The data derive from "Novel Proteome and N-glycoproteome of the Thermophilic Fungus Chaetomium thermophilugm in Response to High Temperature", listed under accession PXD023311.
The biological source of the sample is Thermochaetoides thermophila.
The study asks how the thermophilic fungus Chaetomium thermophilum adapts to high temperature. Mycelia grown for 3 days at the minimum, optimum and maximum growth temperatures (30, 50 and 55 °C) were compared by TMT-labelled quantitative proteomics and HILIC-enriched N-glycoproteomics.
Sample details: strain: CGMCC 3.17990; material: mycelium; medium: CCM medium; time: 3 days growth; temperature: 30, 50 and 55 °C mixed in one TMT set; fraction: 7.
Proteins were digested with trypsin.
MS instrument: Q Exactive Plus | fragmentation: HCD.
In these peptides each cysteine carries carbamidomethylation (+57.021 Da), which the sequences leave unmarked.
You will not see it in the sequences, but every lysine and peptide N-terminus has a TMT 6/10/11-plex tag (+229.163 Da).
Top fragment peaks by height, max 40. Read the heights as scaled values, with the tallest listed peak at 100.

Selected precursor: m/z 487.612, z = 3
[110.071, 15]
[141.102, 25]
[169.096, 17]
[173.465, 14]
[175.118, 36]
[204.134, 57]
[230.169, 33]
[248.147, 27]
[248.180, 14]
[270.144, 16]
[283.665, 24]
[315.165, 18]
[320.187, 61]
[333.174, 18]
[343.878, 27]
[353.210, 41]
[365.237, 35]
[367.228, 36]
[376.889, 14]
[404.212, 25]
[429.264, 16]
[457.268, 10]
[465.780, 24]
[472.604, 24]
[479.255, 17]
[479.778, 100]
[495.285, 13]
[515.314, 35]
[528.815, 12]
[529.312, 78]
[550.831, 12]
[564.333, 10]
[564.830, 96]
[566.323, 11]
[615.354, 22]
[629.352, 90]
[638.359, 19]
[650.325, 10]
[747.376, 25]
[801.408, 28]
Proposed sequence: unidentified
Observed mass: 1459.814 Da